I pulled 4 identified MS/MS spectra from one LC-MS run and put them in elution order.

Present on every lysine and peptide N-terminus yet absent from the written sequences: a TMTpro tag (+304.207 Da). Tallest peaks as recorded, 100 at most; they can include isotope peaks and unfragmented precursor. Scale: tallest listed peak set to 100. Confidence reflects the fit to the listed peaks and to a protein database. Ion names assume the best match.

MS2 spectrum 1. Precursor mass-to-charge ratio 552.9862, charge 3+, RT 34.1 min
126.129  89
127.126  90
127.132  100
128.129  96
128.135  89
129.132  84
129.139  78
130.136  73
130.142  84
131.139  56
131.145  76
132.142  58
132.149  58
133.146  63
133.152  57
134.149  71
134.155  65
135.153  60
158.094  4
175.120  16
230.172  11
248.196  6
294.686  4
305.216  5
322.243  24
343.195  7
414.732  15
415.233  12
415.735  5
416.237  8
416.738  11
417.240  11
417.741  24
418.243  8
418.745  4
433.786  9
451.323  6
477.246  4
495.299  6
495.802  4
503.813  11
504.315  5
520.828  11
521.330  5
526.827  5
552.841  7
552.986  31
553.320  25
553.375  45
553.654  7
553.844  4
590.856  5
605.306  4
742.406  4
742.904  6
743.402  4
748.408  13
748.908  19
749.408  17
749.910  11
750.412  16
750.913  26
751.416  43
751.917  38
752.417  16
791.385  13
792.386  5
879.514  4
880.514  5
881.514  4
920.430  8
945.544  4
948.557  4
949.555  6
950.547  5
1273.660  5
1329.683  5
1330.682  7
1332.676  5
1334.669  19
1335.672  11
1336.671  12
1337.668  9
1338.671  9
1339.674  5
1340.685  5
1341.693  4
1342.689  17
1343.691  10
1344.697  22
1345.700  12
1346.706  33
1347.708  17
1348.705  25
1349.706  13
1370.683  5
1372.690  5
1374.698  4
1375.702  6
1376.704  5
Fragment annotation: y1 +R (175.120) | y4 +SSQ (477.246) | y5 +Q (605.306) | y6 +W (791.385) | y7 +E (920.430) | b2(2+) +KE (433.786) | b3(2+) +W (526.827) | b4(2+) +Q (590.856) | y1-NH3 (158.094) | precursor(3+) (552.986) | whole tag (305.216) | reporter ion (126.129) | reporter ion (127.126) | reporter ion (127.132) | reporter ion (128.129) | reporter ion (128.135) | reporter ion (129.132) | reporter ion (129.139) | reporter ion (130.136) | reporter ion (130.142) | reporter ion (131.139) | reporter ion (131.145) | reporter ion (132.142) | reporter ion (132.149) | reporter ion (133.146) | reporter ion (133.152) | reporter ion (134.149) | reporter ion (134.155) | reporter ion (135.153) | precursor(3+) M+1 (553.320) | precursor(3+) M+2 (553.654) | y6 M+1 (792.386)
Potential peptides:
#1 KEWQSSQR (prob. 90%)
Elemental formula: C60[13C]14H119N17[15N]4O21; Calculated mass: 1655.9240 Da; Mass error: +7.7 ppm; Share of listed intensity explained: 66%; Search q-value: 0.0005; Protein's organism: Mus musculus

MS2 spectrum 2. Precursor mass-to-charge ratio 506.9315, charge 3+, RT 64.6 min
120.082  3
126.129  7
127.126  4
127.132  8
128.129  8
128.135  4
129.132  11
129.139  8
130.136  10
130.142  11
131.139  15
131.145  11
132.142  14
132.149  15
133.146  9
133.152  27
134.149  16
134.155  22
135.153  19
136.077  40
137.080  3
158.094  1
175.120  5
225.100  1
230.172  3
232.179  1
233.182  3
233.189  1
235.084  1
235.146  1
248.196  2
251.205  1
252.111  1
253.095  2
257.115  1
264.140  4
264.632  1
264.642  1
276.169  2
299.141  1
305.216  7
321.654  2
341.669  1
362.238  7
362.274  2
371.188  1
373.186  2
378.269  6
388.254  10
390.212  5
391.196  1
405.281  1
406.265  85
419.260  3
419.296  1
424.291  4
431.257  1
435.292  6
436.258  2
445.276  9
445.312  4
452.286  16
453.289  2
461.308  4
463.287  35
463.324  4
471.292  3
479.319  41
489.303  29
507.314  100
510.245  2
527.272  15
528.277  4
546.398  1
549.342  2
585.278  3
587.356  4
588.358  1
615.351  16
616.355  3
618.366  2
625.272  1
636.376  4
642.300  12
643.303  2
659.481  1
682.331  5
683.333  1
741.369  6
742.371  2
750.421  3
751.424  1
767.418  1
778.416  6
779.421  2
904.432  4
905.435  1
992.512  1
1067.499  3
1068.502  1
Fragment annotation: y1 +R (175.120) | y2 +T (276.169) | y3 +N (390.212) | y4 +H (527.272) | y4(2+) (264.140) | y5 +D (642.300) | y5(2+) (321.654) | y6 +V (741.369) | y6(2+) (371.188) | y7 +Y (904.432) | y8 +Y (1067.499) | b1 +F (452.286) | b2 +Y (615.351) | b3 +Y (778.416) | b5 +VD (992.512) | y1-NH3 (158.094) | y3-NH3 (373.186) | y4-NH3 (510.245) | y5-NH3 (625.272) | a1 (424.291) | a2 (587.356) | a3 (750.421) | imm. F (120.082) | imm. Y (136.077) | whole tag (305.216) | reporter ion (126.129) | reporter ion (127.126) | reporter ion (127.132) | reporter ion (128.129) | reporter ion (128.135) | reporter ion (129.132) | reporter ion (129.139) | reporter ion (130.136) | reporter ion (130.142) | reporter ion (131.139) | reporter ion (131.145) | reporter ion (132.142) | reporter ion (132.149) | reporter ion (133.146) | reporter ion (133.152) | reporter ion (134.149) | reporter ion (134.155) | reporter ion (135.153) | imm. Y M+1 (137.080) | y4(2+) M+1 (264.642) | b1 M+1 (453.289) | y4 M+1 (528.277) | a2 M+1 (588.358) | b2 M+1 (616.355) | y5 M+1 (643.303) | y6 M+1 (742.371) | a3 M+1 (751.424) | b3 M+1 (779.421) | y7 M+1 (905.435) | y8 M+1 (1068.502)
Potential peptides:
#1 FYYVDHNTR (prob. 99%)
Elemental formula: C64[13C]7H100N16[15N]2O19; Calculated mass: 1517.7588 Da; Mass error: +9.1 ppm; Share of listed intensity explained: 51%; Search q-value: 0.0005; Protein's organism: Mus musculus

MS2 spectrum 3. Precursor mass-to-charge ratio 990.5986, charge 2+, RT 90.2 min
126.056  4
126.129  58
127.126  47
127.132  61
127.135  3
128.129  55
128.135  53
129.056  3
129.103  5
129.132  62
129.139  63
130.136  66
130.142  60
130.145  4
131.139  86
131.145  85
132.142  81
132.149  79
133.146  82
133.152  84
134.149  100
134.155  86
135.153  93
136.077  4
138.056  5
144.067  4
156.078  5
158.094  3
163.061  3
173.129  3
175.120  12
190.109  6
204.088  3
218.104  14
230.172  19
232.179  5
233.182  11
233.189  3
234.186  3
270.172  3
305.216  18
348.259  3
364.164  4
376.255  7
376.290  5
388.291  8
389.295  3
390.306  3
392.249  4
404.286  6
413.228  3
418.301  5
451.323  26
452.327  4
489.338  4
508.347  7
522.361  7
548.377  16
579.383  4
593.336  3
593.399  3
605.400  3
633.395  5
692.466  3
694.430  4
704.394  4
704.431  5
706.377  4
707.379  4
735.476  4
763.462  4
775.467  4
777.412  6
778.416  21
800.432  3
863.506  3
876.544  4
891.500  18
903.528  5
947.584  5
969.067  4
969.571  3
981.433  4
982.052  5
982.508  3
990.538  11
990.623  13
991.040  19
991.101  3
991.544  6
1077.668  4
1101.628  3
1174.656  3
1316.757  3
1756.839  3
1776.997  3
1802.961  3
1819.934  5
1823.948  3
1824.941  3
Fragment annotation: y1 +K (451.323) | y2 +A (522.361) | y3 +A (593.399) | y5 +AA (735.476) | y9 (1077.668) | b4 (633.395) | b5 +A (704.431) | b6 +A (775.467) | b7 +Q (903.528) | b12 (1316.757) | a4 (605.400) | whole tag (305.216) | reporter ion (126.129) | reporter ion (127.126) | reporter ion (127.132) | reporter ion (127.135) | reporter ion (128.129) | reporter ion (128.135) | reporter ion (129.132) | reporter ion (129.139) | reporter ion (130.136) | reporter ion (130.142) | reporter ion (130.145) | reporter ion (131.139) | reporter ion (131.145) | reporter ion (132.142) | reporter ion (132.149) | reporter ion (133.146) | reporter ion (133.152) | reporter ion (134.149) | reporter ion (134.155) | reporter ion (135.153) | y1 M+1 (452.327)
Potential peptides:
#1 GTGIAAQTAGIAAAAK (prob. 99%)
Elemental formula: C74[13C]14H152N20[15N]4O26; Calculated mass: 1979.1661 Da; Mass error: +8.4 ppm; Share of listed intensity explained: 78%; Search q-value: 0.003; Protein's organism: Mus musculus

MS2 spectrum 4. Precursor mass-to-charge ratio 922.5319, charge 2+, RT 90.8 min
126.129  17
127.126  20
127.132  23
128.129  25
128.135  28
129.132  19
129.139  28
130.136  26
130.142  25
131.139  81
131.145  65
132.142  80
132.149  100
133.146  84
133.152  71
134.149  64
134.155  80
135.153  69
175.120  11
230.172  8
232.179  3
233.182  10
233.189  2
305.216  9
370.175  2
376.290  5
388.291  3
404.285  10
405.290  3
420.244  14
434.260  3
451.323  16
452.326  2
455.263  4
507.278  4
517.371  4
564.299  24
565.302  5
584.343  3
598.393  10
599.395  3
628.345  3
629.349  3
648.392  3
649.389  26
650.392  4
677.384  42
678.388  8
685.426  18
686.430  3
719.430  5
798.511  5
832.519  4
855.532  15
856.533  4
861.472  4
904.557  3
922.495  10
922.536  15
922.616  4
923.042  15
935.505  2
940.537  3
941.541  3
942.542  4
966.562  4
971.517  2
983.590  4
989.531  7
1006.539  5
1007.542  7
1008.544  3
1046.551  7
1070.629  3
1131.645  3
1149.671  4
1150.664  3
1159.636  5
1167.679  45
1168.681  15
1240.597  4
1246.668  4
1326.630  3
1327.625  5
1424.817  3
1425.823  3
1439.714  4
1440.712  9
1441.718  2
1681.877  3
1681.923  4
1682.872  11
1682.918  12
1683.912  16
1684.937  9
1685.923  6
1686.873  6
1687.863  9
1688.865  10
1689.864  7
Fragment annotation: y1 +K (451.323) | y2 +F (598.393) | y3 +S (685.426) | y4 +L (798.511) | y5 +G (855.532) | y6 +Q (983.590) | y7 +S (1070.629) | y8 +P (1167.679) | y8(2+) (584.343) | y11 +SGL (1424.817) | b1 +D (420.244) | b2 +S (507.278) | b3 +G (564.299) | b4 +L (677.384) | b6 +PS (861.472) | b7 +Q (989.531) | b8 +G (1046.551) | b9 +L (1159.636) | b10 +S (1246.668) | y6-NH3 (966.562) | y8-H2O (1149.671) | b7-H2O (971.517) | a4 (649.389) | a9 (1131.645) | precursor(2+) (922.536) | int PSQG (370.175) | whole tag (305.216) | reporter ion (126.129) | reporter ion (127.126) | reporter ion (127.132) | reporter ion (128.129) | reporter ion (128.135) | reporter ion (129.132) | reporter ion (129.139) | reporter ion (130.136) | reporter ion (130.142) | reporter ion (131.139) | reporter ion (131.145) | reporter ion (132.142) | reporter ion (132.149) | reporter ion (133.146) | reporter ion (133.152) | reporter ion (134.149) | reporter ion (134.155) | reporter ion (135.153) | y1 M+1 (452.326) | b3 M+1 (565.302) | y2 M+1 (599.395) | a4 M+1 (650.392) | b4 M+1 (678.388) | y3 M+1 (686.430) | y5 M+1 (856.533) | precursor(2+) M+1 (923.042) | y8 M+1 (1168.681) | y11 M+1 (1425.823)
Potential peptides:
#1 DSGLPSQGLSFK (prob. 99%)
Elemental formula: C70[13C]14H136N16[15N]4O25; Calculated mass: 1843.0337 Da; Mass error: +8.4 ppm; Share of listed intensity explained: 83%; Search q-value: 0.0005; Protein's organism: Mus musculus

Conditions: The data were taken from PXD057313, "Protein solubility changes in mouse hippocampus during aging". Source species: Mus musculus. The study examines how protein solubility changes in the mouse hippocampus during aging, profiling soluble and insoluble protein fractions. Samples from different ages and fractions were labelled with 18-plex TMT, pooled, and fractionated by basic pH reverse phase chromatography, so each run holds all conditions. The sample: run type: fraction series; material: hippocampus; fraction: 6. Proteins were subjected to digestion with trypsin. Run on Orbitrap Exploris 480, fragmented with HCD.